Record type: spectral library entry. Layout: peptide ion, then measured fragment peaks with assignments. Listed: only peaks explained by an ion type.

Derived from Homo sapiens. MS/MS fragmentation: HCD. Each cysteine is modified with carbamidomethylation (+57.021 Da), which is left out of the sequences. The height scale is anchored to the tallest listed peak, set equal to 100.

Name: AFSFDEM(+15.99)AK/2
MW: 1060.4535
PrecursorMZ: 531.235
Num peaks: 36
120.081 95 F immonium
129.103 3 y1-H2O
130.087 1 y1-NH3
147.113 3 y1
191.118 100 a2
207.114 19 int(FS-CO)
217.098 3 int(FS-H2O)
218.151 4 y2
219.113 34 b2
235.109 8 int(FS)
245.077 2 int(DE)
277.085 2 int(EM(+15.99))
288.135 4 b3-H2O
301.187 6 y3-CH4SO
306.146 6 b3
350.135 2 int(SFD)
365.186 7 y3
378.666 2 y6²⁺
392.113 2 int(DEM(+15.99))
413.177 3 y7-H2O²⁺
422.182 2 y7²⁺
430.230 5 y4-CH4SO
476.220 4 y4-H2O
479.178 2 int(SFDE)
486.711 4 y8-H2O²⁺
494.229 12 y4
522.230 2 parent-H2O²⁺
545.259 11 y5-CH4SO
591.242 2 y5-H2O
609.257 31 y5
692.326 14 y6-CH4SO
756.325 26 y6
779.359 58 y7-CH4SO
825.351 4 y7-H2O
843.358 89 y7
990.426 2 y8
Reliability: 99%

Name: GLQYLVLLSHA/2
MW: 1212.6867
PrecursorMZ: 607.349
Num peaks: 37
110.071 30 H immonium
136.075 8 Y immonium
143.117 100 a2
171.112 59 b2
209.102 5 y2-H2O
213.159 9 int(LV)
225.097 35 int(SH)
227.113 90 y2
249.158 9 int(YL-CO)
264.133 15 int(QY-CO)
271.174 10 a3
277.154 14 int(YL)
292.127 11 int(QY)
296.132 9 y3-H2O
299.170 93 b3
314.145 95 y3
326.242 11 int(LVL)
338.180 12 int(LSH)
376.219 12 int(YLV)
405.212 13 int(LQY)
427.228 67 y4
434.239 11 a4
445.207 12 b4-NH3
451.262 8 int(LLSH)
462.232 28 b4
489.304 8 int(YLVL)
513.290 52 y9-H2O²⁺
540.313 96 y5
547.320 11 a5
575.314 16 b5
639.380 83 y6
674.381 8 b6
752.463 64 y7
915.524 71 y8
1026.557 17 y9-NH3
1043.583 10 y9
1044.579 11 y9 13C
Reliability: 99%

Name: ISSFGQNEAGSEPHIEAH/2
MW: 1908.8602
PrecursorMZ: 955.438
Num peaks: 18
110.071 12 H immonium
120.081 7 F immonium
156.077 35 y1
183.113 6 b2-H2O
227.115 15 y2
270.145 10 b3-H2O
338.147 10 y3-H2O
356.158 16 y3
548.278 11 int(PHIEA)
701.309 12 y13-NH3²⁺
703.350 100 y6
738.335 18 y14²⁺
855.377 15 y16²⁺
946.936 18 parent-NH3²⁺
976.450 45 y9
1047.480 63 y10
1176.520 12 y11
1290.566 38 y12
Reliability: 99%

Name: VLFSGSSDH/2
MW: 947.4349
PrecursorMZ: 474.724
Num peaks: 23
110.072 21 H immonium
120.081 41 F immonium
156.077 36 y1
185.165 100 a2
207.113 8 int(FS-CO)
213.160 47 b2
233.164 14 int(LF-CO)
235.107 6 int(FS)
253.092 4 y2-H2O
261.159 6 int(LF)
271.104 14 y2
340.124 2 y3-H2O
347.118 2 int(GSSD)
358.136 10 y3
368.649 4 y7²⁺
445.165 6 y4
484.177 6 y5-H2O
502.189 33 y5
571.211 9 y6-H2O
589.221 56 y6
718.277 17 y7-H2O
736.288 97 y7
849.375 9 y8
Reliability: 99%

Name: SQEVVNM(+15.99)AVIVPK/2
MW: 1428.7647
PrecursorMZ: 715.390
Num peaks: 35
129.102 25 y1-H2O
130.086 5 y1-NH3
147.113 18 y1
198.087 4 b2-H2O
199.071 16 b2-NH3
216.098 91 b2
226.155 6 y2-H2O
229.118 5 int(EV)
244.165 100 y2
328.114 12 b3-NH3
333.120 4 int(NM(+15.99)A)
343.234 29 y3
345.140 74 b3
357.177 5 int(QEV)
416.213 5 a4
427.182 5 b4-NH3
432.191 16 int(VNM(+15.99)A)
444.208 22 b4
456.318 11 y4
555.387 5 y5
626.429 4 y6
773.468 4 y7
823.504 10 y8-CH4SO
858.366 5 b8-NH3
875.402 4 b8
887.500 41 y8
922.568 9 y9-CH4SO
957.443 12 b9-NH3
974.467 5 b9
986.575 39 y9
1021.635 4 y10-CH4SO
1022.633 4 y10-CH4SO 13C
1085.643 19 y10
1150.686 5 y11-CH4SO
1214.682 21 y11
Reliability: 99%

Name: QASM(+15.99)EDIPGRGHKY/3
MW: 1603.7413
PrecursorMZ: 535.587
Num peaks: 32
110.071 18 H immonium
136.075 35 Y immonium
155.080 27 int(PG)
172.107 24 a2
182.081 24 y1
183.076 12 b2-NH3
235.073 12 int(SM(+15.99))
245.076 9 int(ED)
270.106 10 b3-NH3
310.173 23 y2
407.717 83 y7²⁺
417.141 8 b4-NH3
440.209 12 y11³⁺
464.260 38 y8²⁺
469.223 55 y12³⁺
479.141 11 int(SM(+15.99)ED)
505.259 9 int(PGRGH)
521.774 19 y9²⁺
529.581 75 parent-H2O³⁺
577.288 21 y10-H2O²⁺
586.293 48 y10²⁺
627.812 7 y11-CH4SO²⁺
633.353 35 int(PGRGHK)
639.284 15 b12-H2O²⁺
659.819 8 y11²⁺
660.228 41 b6-H2O
661.211 15 b6-NH3
671.331 17 y12-CH4SO²⁺
694.814 7 y12-NH3²⁺
703.328 38 y12²⁺
738.838 12 y13²⁺
814.427 100 y7
Reliability: 99%